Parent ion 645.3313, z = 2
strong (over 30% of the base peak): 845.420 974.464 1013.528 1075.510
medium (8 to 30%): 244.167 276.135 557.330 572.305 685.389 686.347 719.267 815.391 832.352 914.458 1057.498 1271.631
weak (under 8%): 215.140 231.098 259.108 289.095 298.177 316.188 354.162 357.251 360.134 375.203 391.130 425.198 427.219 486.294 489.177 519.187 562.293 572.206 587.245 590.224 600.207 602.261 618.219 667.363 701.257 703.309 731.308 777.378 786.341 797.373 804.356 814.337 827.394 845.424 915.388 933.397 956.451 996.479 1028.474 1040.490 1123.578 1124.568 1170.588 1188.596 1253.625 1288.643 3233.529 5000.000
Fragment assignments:
244.17,y_2 +PK
357.25,y_3 +L
486.29,y_4 +E
557.33,y_5 +A
685.39,y_6 +Q
845.42,y_7 +C[Carbamidomethyl]
974.46,y_8 +E
1075.51,y_9 +T
1188.60,y_10 +I
215.14,b_2 +TI
316.19,b_3 +T
804.36,b_7
933.40,b_8 +E
956.45,y_8-H2O
1057.50,y_9-H2O
1170.59,y_10-H2O
298.18,b_3-H2O
427.22,b_4-H2O
587.25,b_5-H2O
786.34,b_7-H2O
915.39,b_8-H2O
1028.47,b_9-H2O
231.10,internal TE
289.10,internal C[Carbamidomethyl]Q
360.13,internal C[Carbamidomethyl]QA
391.13,internal TEC[Carbamidomethyl]
489.18,internal EC[Carbamidomethyl]QA
519.19,internal TEC[Carbamidomethyl]Q
Best hit: TITEC[Carbamidomethyl]QAELPK 90%
Monoisotopic mass: 1288.6333 Da
Residues the ladder does not order: P10-K11

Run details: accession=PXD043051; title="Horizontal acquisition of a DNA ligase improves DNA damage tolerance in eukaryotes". The sample under study is from Adineta vaga. Experimental condition: material: whole animal soluble protein extract. Protease: trypsin. MS/MS acquired on timsTOF Pro.